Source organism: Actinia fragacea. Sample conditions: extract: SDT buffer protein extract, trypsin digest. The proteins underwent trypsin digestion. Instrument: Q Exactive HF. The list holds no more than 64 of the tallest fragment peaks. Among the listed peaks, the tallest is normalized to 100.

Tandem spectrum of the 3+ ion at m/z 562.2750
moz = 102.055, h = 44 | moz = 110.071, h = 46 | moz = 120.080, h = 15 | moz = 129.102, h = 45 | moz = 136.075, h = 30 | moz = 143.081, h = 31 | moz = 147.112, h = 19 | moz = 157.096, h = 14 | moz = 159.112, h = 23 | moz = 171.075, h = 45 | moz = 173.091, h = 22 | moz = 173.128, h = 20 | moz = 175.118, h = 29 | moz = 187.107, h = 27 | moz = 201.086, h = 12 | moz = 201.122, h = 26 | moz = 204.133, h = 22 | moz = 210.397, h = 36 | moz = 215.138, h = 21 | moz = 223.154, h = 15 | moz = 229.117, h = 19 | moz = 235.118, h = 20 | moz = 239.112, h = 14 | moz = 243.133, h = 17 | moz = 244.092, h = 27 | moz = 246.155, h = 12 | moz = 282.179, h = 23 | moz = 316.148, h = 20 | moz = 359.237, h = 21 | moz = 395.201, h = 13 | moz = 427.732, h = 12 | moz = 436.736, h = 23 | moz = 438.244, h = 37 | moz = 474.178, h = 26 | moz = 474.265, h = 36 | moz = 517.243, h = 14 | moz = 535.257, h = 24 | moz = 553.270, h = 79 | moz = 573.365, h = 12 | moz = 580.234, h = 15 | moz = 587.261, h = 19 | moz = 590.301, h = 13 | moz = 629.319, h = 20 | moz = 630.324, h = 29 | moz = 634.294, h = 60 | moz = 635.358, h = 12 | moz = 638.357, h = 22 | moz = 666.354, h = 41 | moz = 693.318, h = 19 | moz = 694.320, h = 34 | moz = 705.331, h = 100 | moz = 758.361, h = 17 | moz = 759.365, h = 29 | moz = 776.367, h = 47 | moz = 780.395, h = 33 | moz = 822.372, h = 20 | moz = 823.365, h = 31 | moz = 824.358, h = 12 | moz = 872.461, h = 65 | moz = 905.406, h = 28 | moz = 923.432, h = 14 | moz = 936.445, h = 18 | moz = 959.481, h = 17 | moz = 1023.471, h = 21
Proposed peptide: THGVSAINEAAC(cam)DIAR
Conf.: high, 99%
Formula: C68H113N23O25S | Theoretical neutral mass: 1683.7999 Da | Bond coverage: 12 of 15 | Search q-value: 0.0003 | Order not shown by the fragments: T1-H2, G3-V4, S5-A6
Annotated peaks:
705.331 y6
553.270 b6
634.294 y5
776.367 y7
110.071 H immonium
102.055 E immonium
666.354 b7
474.265 y4
780.395 b8
175.118 y1
905.406 y8
535.257 b6-H2O
638.357 a7
359.237 y3
758.361 y7-H2O
239.112 b2
395.201 b4
246.155 y2